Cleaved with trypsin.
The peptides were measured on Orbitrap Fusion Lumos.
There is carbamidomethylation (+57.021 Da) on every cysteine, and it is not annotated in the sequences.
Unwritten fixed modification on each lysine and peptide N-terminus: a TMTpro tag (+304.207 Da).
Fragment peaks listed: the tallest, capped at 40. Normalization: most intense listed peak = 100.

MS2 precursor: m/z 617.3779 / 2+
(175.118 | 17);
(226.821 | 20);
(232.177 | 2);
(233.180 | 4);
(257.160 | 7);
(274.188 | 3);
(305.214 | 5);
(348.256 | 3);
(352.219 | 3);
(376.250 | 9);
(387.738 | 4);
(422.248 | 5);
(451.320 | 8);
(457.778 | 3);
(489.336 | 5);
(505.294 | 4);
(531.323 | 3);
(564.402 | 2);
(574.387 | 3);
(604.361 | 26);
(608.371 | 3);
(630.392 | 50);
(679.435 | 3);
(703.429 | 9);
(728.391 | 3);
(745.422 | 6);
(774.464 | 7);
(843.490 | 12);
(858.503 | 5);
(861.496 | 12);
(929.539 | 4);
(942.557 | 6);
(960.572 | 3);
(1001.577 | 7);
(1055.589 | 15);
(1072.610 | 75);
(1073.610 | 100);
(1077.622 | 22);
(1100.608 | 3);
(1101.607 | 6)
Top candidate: AIDVASVVR
Est. probability: 0.99
Theoretical neutral mass: 1232.7413 Da | Precursor mass error: -0.1 ppm | Bond coverage: 8 of 8 | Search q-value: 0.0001 | Observed mass: 1232.741 Da | Order not shown by the fragments: none
Peak labels: y6 at 630.392, b3 at 604.361, y1 at 175.118, b6-18 at 843.490, b6 at 861.496, b4 at 703.429, b1 at 376.250, y2-17 at 257.160, b5 at 774.464, b7-18 at 942.557, y7 at 745.422, intact tag at 305.214, y8 at 858.503, b2 at 489.336, p-18^2 at 608.371, a1 at 348.256, y5 at 531.323, y2 at 274.188, b7 at 960.572, y7-17 at 728.391